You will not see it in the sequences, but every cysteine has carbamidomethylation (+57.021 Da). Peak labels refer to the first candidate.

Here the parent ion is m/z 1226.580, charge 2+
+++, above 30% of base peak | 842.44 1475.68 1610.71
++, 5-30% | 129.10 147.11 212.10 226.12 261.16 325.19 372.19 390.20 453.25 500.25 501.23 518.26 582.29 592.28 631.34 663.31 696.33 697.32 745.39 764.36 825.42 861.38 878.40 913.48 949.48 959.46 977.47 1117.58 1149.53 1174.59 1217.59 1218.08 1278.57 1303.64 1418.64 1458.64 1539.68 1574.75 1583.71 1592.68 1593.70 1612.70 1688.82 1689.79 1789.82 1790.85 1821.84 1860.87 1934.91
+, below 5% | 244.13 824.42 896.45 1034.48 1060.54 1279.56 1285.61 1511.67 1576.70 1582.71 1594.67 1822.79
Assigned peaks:
mz,ion
842.44,y7
1610.71,b16
1475.68,y14
977.47,b9
913.48,y8
518.26,y4
592.28,b5
501.23,y4-NH3
261.16,y2
1149.53,b11
825.42,y7-NH3
1218.08,p-NH3^2
129.10,y1-H2O
1303.64,y12
1174.59,y11
1539.68,b15
631.34,y5
878.40,b8
500.25,y4-H2O
372.19,y3-H2O
453.25,int(PNIQ)
212.10,int(PN)
390.20,y3
1593.70,b16-NH3
1574.75,y15
1278.57,b12
582.29,int(PNIQE)
663.31,b6
764.36,b7
1860.87,y18
1217.59,p-H2O^2
1934.91,b19
325.19,int(PNI)
1688.82,y16
959.46,b9-H2O
1117.58,y10
1789.82,y17
949.48,a9
1821.84,b18
745.39,y6
861.38,b8-NH3
1418.64,y13
1458.64,y14-NH3
696.33,int(PNIQEN)
147.11,y1
1034.48,b10
1060.54,y9
244.13,y2-NH3
824.42,y7-H2O
1285.61,y12-H2O
896.45,y8-NH3
Putative peptide: KYGQDATNVGDEGGFAPNIQENK (0.99)
Theoretical neutral mass: 2451.1302 Da | Matched intensity: 91% | Bond coverage: 18 of 22 | Measured neutral mass: 2451.145 Da

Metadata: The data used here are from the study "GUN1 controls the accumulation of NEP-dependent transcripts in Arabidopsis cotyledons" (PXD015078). Organism: Arabidopsis thaliana. Sample details: strain: Col-0; genotype: wild type; material: seedlings (cotyledons); treatment: none (no lincomycin); time: 6 days after sowing; extract: soluble protein fraction. Proteolysis: trypsin. These spectra were measured on Q Exactive.